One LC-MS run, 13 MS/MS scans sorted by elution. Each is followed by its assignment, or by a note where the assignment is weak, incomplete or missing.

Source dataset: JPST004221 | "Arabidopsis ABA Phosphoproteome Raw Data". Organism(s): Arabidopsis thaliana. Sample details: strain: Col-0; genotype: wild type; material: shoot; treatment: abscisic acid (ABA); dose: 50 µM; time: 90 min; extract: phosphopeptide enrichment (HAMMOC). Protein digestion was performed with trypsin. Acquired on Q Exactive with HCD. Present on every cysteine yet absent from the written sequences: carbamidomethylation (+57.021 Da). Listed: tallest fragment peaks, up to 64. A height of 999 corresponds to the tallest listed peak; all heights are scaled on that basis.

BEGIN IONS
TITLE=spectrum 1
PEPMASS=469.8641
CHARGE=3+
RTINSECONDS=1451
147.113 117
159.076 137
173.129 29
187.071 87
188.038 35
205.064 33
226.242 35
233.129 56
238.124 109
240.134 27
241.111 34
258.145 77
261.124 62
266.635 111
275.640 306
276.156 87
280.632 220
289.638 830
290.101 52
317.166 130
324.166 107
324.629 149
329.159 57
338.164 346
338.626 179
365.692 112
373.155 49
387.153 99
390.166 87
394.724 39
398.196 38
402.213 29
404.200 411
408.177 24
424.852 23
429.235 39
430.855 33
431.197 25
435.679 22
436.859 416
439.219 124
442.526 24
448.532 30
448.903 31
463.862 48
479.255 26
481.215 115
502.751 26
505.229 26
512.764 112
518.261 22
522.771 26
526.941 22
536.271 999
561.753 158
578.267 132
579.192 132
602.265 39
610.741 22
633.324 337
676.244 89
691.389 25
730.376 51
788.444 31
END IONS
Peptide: unidentified

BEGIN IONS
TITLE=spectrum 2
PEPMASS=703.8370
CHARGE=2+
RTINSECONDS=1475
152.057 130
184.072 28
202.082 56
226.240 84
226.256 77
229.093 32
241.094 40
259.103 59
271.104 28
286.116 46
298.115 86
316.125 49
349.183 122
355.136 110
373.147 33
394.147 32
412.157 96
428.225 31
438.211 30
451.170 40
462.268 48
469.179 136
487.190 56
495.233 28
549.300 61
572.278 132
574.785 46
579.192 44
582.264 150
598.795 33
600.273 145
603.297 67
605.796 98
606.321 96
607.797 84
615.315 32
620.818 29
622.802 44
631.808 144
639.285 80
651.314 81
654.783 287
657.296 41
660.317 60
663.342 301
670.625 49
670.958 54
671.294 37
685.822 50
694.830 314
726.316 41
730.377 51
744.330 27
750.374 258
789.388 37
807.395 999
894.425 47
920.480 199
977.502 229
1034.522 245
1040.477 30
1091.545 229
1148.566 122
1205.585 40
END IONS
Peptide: unassigned

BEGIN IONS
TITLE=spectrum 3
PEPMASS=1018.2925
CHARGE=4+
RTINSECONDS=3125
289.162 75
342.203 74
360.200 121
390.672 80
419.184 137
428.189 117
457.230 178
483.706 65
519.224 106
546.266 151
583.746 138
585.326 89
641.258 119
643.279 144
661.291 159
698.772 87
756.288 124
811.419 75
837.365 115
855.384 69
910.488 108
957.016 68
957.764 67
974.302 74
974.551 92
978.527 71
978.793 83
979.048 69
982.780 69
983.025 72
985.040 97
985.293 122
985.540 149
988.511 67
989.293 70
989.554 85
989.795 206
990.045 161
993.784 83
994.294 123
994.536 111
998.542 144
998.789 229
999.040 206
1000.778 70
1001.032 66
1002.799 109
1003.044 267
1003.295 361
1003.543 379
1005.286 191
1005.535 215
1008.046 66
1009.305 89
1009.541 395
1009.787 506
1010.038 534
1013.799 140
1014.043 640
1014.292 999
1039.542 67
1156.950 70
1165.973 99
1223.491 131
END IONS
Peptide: not identified

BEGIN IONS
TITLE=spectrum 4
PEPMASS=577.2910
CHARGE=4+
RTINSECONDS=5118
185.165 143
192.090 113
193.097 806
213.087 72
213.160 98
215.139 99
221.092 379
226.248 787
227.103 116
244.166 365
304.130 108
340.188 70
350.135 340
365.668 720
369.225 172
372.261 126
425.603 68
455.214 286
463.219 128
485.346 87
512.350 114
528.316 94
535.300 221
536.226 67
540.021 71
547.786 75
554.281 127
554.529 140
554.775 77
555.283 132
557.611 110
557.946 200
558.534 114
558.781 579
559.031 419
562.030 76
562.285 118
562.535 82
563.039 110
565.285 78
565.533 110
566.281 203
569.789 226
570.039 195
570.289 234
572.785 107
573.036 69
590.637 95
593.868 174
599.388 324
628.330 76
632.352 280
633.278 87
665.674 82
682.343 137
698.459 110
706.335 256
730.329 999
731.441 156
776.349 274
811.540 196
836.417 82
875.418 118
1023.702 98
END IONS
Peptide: no confident match

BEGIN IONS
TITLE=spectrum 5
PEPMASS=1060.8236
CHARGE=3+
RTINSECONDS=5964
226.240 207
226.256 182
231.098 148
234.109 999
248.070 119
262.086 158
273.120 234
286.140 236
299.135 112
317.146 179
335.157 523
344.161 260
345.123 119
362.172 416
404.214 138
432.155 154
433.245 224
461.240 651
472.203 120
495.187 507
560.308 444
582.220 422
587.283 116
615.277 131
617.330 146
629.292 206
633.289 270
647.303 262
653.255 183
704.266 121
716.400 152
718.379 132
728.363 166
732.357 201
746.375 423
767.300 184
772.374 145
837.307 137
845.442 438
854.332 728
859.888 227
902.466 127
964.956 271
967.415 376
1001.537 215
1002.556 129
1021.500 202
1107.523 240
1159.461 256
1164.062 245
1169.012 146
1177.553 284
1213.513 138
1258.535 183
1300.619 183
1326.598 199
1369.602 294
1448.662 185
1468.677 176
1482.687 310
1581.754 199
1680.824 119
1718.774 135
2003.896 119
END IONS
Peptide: none found

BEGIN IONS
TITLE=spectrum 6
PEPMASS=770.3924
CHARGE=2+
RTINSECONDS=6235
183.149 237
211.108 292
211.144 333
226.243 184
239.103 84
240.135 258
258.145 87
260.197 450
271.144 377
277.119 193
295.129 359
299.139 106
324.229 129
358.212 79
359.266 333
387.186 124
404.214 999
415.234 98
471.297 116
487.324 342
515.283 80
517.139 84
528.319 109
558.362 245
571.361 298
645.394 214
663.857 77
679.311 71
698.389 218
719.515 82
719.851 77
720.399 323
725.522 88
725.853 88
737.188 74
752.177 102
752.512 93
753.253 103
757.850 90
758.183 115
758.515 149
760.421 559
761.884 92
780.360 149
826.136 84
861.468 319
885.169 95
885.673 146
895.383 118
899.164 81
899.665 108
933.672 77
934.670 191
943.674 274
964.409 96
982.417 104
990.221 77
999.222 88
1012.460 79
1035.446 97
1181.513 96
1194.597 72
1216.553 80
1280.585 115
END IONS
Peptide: no confident match

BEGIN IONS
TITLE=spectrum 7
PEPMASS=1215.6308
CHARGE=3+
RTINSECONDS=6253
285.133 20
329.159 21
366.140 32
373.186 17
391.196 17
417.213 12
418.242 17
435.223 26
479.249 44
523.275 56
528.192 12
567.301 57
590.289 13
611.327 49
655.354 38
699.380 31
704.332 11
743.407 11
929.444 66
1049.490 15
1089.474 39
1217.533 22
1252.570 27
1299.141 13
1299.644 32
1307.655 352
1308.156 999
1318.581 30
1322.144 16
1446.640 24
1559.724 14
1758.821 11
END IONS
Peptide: not identified

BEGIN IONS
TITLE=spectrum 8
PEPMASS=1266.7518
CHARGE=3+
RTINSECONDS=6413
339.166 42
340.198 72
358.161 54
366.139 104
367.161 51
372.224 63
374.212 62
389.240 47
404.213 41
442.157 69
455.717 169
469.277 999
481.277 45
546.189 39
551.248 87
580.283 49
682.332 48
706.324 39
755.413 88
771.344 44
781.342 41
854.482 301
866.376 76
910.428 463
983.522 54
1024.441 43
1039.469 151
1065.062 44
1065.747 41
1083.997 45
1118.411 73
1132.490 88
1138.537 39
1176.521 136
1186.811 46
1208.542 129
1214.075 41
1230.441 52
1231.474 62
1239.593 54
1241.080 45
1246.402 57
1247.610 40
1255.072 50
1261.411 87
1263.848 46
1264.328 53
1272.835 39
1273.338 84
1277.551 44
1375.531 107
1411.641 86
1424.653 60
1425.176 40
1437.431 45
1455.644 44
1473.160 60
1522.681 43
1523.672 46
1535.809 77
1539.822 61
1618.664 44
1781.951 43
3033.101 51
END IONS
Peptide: no reliable match

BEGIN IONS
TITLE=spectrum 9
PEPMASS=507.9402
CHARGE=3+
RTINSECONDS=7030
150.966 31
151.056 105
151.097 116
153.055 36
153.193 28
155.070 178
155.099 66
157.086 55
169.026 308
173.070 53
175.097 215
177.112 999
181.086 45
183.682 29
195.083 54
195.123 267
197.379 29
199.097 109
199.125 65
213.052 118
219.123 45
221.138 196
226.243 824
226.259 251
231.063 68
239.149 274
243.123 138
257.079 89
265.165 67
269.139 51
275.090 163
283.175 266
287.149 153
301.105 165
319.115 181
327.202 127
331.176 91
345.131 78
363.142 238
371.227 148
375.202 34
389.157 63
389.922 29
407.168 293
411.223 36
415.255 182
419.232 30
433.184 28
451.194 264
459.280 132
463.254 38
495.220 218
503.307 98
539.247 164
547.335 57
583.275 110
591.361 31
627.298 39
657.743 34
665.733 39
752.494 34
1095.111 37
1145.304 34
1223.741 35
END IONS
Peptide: no peptide assigned

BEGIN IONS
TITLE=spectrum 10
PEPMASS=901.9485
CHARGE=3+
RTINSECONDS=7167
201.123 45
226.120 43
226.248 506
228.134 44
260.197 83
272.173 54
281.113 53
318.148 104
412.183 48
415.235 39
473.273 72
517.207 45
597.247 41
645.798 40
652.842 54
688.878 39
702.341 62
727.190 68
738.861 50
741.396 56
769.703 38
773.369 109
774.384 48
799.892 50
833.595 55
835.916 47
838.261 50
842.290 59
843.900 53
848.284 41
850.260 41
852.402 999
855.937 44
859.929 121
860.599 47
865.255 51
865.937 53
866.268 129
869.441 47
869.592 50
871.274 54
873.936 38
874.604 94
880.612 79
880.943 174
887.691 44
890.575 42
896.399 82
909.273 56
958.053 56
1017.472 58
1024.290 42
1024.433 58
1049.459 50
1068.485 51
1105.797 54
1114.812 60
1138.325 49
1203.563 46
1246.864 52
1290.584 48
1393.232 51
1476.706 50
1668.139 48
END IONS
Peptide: not identified

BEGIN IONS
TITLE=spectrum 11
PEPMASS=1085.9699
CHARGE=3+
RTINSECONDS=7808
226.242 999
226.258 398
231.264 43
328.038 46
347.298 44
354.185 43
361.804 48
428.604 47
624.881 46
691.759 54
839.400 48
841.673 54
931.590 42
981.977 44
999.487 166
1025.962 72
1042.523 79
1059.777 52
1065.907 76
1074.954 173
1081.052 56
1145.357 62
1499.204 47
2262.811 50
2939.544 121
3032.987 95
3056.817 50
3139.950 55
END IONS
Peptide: unassigned

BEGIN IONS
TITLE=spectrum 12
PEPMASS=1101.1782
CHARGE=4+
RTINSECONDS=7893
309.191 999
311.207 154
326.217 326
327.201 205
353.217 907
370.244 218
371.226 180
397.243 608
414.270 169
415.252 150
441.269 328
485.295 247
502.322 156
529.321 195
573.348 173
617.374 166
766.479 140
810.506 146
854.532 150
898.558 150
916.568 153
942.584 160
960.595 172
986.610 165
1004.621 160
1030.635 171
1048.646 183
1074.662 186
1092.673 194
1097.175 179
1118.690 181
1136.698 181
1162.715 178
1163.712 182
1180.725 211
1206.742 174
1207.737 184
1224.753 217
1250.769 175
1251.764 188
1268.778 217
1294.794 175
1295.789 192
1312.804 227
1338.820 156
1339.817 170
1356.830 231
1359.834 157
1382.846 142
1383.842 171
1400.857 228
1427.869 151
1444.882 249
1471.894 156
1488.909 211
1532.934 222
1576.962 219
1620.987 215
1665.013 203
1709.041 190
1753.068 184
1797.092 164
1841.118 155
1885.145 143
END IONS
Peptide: not identified

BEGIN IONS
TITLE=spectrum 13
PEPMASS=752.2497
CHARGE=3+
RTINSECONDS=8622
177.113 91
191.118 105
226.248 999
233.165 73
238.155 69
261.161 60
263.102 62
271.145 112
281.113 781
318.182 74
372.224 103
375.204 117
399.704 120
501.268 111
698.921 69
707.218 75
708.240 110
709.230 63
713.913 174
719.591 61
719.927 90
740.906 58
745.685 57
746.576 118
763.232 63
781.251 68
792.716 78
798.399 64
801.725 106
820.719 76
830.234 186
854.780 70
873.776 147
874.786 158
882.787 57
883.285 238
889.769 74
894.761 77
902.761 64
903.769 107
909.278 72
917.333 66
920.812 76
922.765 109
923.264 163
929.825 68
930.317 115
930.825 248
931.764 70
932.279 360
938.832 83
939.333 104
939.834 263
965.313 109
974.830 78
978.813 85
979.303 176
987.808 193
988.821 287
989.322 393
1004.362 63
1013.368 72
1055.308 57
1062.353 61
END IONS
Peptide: unidentified